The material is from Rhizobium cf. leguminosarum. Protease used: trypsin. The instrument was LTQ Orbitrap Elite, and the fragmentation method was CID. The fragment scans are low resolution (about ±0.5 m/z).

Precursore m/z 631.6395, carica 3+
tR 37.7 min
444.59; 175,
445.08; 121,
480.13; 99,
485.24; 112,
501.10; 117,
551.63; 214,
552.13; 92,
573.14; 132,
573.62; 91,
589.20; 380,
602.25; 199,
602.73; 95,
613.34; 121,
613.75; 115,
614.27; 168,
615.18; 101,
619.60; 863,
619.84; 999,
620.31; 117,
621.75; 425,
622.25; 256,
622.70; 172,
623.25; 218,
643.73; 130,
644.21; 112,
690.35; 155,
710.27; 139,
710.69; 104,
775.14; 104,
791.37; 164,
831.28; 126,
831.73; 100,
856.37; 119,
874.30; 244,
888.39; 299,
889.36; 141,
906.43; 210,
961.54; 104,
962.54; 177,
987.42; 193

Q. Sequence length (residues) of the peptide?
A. The peptide is 17 residues long.

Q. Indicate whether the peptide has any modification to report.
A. The answer is no.

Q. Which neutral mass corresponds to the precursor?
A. 1891.897 Da, i.e. (m/z − 1.00728) × 3.

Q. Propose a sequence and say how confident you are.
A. KLATEDESIDTTDEIGR
Match probability: 0.99
Runners-up: nothing close

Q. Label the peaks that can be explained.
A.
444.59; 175 ?,
445.08; 121 ?,
480.13; 99 ?,
485.24; 112 b9-H2O(2+),
501.10; 117 ?,
551.63; 214 b10(2+),
552.13; 92 ?,
573.14; 132 ?,
573.62; 91 ?,
589.20; 380 y5,
602.25; 199 b11(2+),
602.73; 95 ?,
613.34; 121 ?,
613.75; 115 ?,
614.27; 168 ?,
615.18; 101 ?,
619.60; 863 ?,
619.84; 999 ?,
620.31; 117 ?,
621.75; 425 ?,
622.25; 256 ?,
622.70; 172 ?,
623.25; 218 ?,
643.73; 130 ?,
644.21; 112 ?,
690.35; 155 y6,
710.27; 139 b13(2+),
710.69; 104 ?,
775.14; 104 ?,
791.37; 164 y7,
831.28; 126 b15(2+),
831.73; 100 ?,
856.37; 119 b8-H2O,
874.30; 244 ?,
888.39; 299 ?,
889.36; 141 ?,
906.43; 210 y8,
961.54; 104 ?,
962.54; 177 ?,
987.42; 193 b9

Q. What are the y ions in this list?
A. y5, y6, y7 and y8.

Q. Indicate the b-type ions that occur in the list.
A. b9, b10, b11, b13 and b15.

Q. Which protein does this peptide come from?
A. Acetyl-coenzyme A carboxylase carboxyl transferase subunit alpha (accA, B5ZSI8, Rhizobium leguminosarum), residues 23 to 39; it is shared, with other genes numbering 1.

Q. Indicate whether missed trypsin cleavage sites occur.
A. Number missed: 1, directly after K1.